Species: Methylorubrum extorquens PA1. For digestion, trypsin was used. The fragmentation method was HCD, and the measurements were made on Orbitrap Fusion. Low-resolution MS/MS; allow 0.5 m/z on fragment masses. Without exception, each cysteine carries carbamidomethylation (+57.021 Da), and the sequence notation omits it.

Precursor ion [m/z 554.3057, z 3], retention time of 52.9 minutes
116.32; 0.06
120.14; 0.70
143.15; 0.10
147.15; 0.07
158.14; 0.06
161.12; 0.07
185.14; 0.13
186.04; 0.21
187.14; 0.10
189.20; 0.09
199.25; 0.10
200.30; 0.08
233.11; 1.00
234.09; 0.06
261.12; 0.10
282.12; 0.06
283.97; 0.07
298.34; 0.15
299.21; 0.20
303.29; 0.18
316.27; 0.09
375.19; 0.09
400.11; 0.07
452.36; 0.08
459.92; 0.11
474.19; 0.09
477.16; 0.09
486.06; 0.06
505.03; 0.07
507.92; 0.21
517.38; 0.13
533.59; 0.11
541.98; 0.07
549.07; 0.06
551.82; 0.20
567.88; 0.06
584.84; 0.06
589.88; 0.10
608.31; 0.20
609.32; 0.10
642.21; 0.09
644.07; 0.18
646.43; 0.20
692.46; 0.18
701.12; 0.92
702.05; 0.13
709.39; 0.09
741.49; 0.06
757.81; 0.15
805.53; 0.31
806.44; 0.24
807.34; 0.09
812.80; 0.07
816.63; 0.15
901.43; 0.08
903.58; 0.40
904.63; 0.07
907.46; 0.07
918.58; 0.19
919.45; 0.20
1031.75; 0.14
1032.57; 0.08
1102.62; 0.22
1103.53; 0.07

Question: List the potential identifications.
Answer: FINALAQSGIEVDRK
Match confidence: 0.99

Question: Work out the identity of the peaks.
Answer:
120.14  Imm-F
147.15  y1
233.11  a2
261.12  b2
303.29  y2
375.19  b3
517.38  y4
551.82  y10++
608.31  y11++
644.07  y12++
646.43  y5
701.12  y13++
757.81  y14++ or b14++
816.63  y7
903.58  y8
904.63  y8 iso1
1031.75  y9
1032.57  y9 iso1
1102.62  y10
1103.53  y10 iso1